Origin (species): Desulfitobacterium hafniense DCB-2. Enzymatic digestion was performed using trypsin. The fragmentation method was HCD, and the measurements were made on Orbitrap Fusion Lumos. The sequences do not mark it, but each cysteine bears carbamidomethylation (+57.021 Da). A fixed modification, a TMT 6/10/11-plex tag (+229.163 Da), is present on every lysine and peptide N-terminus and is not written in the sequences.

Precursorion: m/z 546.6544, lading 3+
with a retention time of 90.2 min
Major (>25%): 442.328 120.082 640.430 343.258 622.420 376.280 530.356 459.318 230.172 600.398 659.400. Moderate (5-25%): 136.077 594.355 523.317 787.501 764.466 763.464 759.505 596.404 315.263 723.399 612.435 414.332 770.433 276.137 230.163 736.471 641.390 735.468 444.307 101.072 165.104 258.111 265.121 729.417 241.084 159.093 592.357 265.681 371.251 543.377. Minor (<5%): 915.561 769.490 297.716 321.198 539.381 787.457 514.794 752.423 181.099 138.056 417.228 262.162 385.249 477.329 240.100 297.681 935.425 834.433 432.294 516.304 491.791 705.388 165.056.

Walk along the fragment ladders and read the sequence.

Converting the precursor at m/z 546.6544 (3+) to neutral mass gives 1636.941 Da.

Beginning at water plus a proton (19.018), read the y ions from the C-terminus:
y1 376.280: +357.262 = K(+229.16)
y2 523.317: +147.037 = M(+15.99)
y3 594.355: +71.038 = A
y4 723.399: +129.044 = E
MH+ exceeds the last y ion by 914.55, corresponding to a gap, not read here

From the N-terminus, the b series, with one proton (1.007) as its origin:
b1 343.258: +342.251 = L/I with the terminal +229.16
b2 442.328: +99.070 = V
b3 539.381: +97.053 = P
b4 640.430: +101.049 = T
b5 787.501: +147.071 = F
b6 915.561: +128.060 = Q

Match: LVPTFQEAM[+15.9949]K, calculated mass 1636.926 Da. The steps do not tell L from I, so the letters chosen there are not shown by the ladders.

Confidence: confident
Assigned peaks: {"imm(Q)": 101.072, "imm(F)": 120.082, "y2-64(2+)": 230.163, "intact tag": 230.172, "internal-QE-18": 240.100, "internal-QE": 258.111, "y2(2+)": 262.162, "y3-64(2+)": 265.681, "internal-FQ": 276.137, "y3(2+)": 297.681, "a1": 315.263, "b1": 343.258, "y1": 376.280, "a2": 414.332, "y5-18(2+)": 417.228, "b2": 442.328, "y2-64": 459.318, "y2": 523.317, "y3-64": 530.356, "b3": 539.381, "y3": 594.355, "a4": 612.435, "b4-18": 622.420, "b4": 640.430, "y4-64": 659.400, "y4-18": 705.388, "y4": 723.399, "a5": 759.505, "b5-18": 769.490, "y5-64": 787.457, "b5": 787.501, "y5-17": 834.433, "b6": 915.561}